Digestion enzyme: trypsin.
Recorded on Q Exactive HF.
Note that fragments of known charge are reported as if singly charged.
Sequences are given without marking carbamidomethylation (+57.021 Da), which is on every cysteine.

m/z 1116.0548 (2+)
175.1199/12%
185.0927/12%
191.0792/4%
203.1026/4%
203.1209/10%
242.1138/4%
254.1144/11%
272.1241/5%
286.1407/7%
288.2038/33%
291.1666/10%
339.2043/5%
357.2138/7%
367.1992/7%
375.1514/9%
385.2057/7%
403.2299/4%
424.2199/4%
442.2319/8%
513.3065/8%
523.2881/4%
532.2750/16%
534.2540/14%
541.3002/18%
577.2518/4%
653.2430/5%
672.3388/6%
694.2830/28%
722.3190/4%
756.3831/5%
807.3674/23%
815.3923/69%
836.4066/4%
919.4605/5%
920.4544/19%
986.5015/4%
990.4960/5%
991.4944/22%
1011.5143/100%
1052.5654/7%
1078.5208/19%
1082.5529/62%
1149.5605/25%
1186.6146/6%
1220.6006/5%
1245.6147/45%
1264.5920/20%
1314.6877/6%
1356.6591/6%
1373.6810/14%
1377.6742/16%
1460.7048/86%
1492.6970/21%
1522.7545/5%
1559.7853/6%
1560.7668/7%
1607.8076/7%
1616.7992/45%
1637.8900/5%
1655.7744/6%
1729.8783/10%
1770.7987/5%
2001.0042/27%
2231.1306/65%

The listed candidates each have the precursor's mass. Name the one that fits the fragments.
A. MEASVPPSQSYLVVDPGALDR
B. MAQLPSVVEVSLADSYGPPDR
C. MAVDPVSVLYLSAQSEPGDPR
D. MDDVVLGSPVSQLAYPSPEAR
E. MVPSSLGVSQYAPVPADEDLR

MVPSSLGVSQYAPVPADEDLR, candidate E. Match counts for b and y ions: 3 for A, 1 for B, 1 for C, 1 for D and 18 for E.

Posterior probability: 99%
Ions assigned: 175.1199 = y1 | 185.0927 = int PS | 203.1209 = a2 | 254.1144 = int PSS-H2O | 272.1241 = int PSS | 288.2038 = y2 | 357.2138 = int SLGV | 403.2299 = y3 | 442.2319 = int PSSLG | 532.2750 = y4 | 541.3002 = int PSSLGV | 672.3388 = b7 | 815.3923 = y7 | 986.5015 = b10 | 1011.5143 = y9 | 1082.5529 = y10 | 1149.5605 = b11 | 1220.6006 = b12 | 1245.6147 = y11 | 1356.6591 = y12-NH3 | 1373.6810 = y12 | 1460.7048 = y13 | 1559.7853 = y14 | 1616.7992 = y15 | 1729.8783 = y16 | 2001.0042 = y19